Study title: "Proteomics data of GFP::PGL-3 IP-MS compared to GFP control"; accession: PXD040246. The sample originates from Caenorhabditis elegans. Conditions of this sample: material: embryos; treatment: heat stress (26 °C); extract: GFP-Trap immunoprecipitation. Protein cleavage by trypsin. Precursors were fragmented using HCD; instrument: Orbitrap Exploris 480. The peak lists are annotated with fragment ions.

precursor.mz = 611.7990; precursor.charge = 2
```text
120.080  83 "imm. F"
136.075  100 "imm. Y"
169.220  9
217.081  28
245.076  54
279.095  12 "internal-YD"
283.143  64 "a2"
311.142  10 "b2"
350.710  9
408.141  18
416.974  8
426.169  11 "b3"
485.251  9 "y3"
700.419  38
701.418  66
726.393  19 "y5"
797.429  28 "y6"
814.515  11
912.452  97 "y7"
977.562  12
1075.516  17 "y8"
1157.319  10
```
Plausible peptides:
* FYDALQFYR (confidence 0.99)
Modified residues: none | Theoretical neutral mass: 1221.5819 Da | Precursor mass error: +1.3 ppm | Cleavages seen: 5 of 8 | Organism: Caenorhabditis elegans | Measured neutral mass: 1221.583 Da